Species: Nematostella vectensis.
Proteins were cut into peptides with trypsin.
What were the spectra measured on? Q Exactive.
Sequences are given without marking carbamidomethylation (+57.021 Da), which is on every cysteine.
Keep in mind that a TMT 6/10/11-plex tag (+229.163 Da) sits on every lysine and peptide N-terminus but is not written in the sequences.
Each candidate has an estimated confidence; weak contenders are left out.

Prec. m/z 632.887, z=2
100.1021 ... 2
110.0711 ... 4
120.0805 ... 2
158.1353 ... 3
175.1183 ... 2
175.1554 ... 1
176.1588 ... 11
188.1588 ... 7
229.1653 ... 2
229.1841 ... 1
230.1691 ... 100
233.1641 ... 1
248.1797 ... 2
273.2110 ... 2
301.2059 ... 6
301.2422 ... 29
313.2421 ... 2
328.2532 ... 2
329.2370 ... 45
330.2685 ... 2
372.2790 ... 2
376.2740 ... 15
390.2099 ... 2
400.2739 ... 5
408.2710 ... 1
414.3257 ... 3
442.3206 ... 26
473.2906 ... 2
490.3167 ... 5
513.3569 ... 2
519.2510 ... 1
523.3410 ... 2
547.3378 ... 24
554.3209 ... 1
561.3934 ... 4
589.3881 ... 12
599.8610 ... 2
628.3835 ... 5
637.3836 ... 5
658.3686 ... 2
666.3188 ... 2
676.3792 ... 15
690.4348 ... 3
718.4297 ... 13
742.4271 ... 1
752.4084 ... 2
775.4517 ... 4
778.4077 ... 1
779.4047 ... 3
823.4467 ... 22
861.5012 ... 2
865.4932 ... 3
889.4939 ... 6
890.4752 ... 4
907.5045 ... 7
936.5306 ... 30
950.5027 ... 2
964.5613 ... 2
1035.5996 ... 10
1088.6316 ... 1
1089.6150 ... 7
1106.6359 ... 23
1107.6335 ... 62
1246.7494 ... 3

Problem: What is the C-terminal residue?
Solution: Lysine, symbol K.

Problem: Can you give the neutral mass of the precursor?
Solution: 1263.759 Da, i.e. (m/z − 1.00728) × 2.

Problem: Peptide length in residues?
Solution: Peptide length = 7 residues.

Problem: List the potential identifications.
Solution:
1) VLFEGNK [99%]

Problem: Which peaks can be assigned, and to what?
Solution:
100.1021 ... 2 [n/a]
110.0711 ... 4 [n/a]
120.0805 ... 2 [immonium F]
158.1353 ... 3 [n/a]
175.1183 ... 2 [n/a]
175.1554 ... 1 [n/a]
176.1588 ... 11 [n/a]
188.1588 ... 7 [n/a]
229.1653 ... 2 [n/a]
229.1841 ... 1 [n/a]
230.1691 ... 100 [intact tag]
233.1641 ... 1 [n/a]
248.1797 ... 2 [n/a]
273.2110 ... 2 [n/a]
301.2059 ... 6 [n/a]
301.2422 ... 29 [a1]
313.2421 ... 2 [n/a]
328.2532 ... 2 [n/a]
329.2370 ... 45 [b1]
330.2685 ... 2 [n/a]
372.2790 ... 2 [n/a]
376.2740 ... 15 [y1]
390.2099 ... 2 [n/a]
400.2739 ... 5 [n/a]
408.2710 ... 1 [n/a]
414.3257 ... 3 [a2]
442.3206 ... 26 [b2]
473.2906 ... 2 [y2-NH3]
490.3167 ... 5 [y2]
513.3569 ... 2 [n/a]
519.2510 ... 1 [n/a]
523.3410 ... 2 [n/a]
547.3378 ... 24 [y3]
554.3209 ... 1 [n/a]
561.3934 ... 4 [a3]
589.3881 ... 12 [b3]
599.8610 ... 2 [n/a]
628.3835 ... 5 [n/a]
637.3836 ... 5 [n/a]
658.3686 ... 2 [y4-H2O]
666.3188 ... 2 [n/a]
676.3792 ... 15 [y4]
690.4348 ... 3 [a4]
718.4297 ... 13 [b4]
742.4271 ... 1 [n/a]
752.4084 ... 2 [n/a]
775.4517 ... 4 [b5]
778.4077 ... 1 [n/a]
779.4047 ... 3 [n/a]
823.4467 ... 22 [y5]
861.5012 ... 2 [a6]
865.4932 ... 3 [n/a]
889.4939 ... 6 [b6]
890.4752 ... 4 [n/a]
907.5045 ... 7 [n/a]
936.5306 ... 30 [y6]
950.5027 ... 2 [n/a]
964.5613 ... 2 [n/a]
1035.5996 ... 10 [n/a]
1088.6316 ... 1 [n/a]
1089.6150 ... 7 [n/a]
1106.6359 ... 23 [n/a]
1107.6335 ... 62 [n/a]
1246.7494 ... 3 [n/a]